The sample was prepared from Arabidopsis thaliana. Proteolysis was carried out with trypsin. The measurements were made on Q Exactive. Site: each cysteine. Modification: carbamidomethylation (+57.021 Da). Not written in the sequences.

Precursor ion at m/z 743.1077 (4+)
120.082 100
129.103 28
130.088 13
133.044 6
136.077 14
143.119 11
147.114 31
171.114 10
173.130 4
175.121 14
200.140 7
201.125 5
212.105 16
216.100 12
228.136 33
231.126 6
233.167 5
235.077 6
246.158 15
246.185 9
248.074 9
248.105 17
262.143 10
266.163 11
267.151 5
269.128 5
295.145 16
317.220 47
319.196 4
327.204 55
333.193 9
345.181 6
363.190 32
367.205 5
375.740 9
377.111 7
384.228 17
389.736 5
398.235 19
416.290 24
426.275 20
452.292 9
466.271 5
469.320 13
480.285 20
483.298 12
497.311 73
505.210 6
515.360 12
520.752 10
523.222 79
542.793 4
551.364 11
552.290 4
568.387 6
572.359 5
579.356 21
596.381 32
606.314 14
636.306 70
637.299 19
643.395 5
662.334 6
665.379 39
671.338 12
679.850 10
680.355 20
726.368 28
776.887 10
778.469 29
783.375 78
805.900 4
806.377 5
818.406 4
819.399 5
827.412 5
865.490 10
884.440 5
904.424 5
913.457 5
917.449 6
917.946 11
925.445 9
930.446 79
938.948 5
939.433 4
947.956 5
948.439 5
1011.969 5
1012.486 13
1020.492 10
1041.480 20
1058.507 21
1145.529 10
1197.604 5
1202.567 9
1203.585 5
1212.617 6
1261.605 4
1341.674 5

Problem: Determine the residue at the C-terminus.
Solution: It is lysine (K).

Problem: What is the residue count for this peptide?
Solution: The peptide is 28 residues long.

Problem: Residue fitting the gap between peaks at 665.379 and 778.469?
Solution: Delta = 113.090; match: leucine or isoleucine (L/I) (residue mass 113.084).

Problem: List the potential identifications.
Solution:
  KHTGAGILSM[Oxidation]ANSGPNTNGSQFFICTDK [very strong]

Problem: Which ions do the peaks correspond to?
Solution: immonium F 120.082 | y1-18 129.103 | y1-17 130.088 | immonium C(cam) 133.044 | GI-28 internal 143.119 | y1 147.114 | GI internal 171.114 | LS-28 internal 173.130 | LS internal 201.125 | PN internal 212.105 | NT internal 216.100 | SM[Oxidation] internal 235.077 | y2 262.143 | b2 266.163 | FF-28 internal 267.151 | GPN internal 269.128 | FF internal 295.145 | b7^2+ 333.193 | y3-18 345.181 | y3 363.190 | b8^2+ 389.736 | y4-18 505.210 | y8-18^2+ 520.752 | y4 523.222 | b6 552.290 | y5 636.306 | b14-18^2+ 662.334 | b7 665.379 | b14^2+ 671.338 | b16^2+ 776.887 | b8 778.469 | y6 783.375 | b17-18^2+ 818.406 | b17^2+ 827.412 | b9 865.490 | b18^2+ 884.440 | b19-17^2+ 904.424 | y7 930.446 | b20-17^2+ 947.956 | b21-17^2+ 1011.969 | b21^2+ 1020.492 | y8-17 1041.480 | y8 1058.507 | y9 1145.529 | b12 1197.604 | y10 1202.567 | b14 1341.674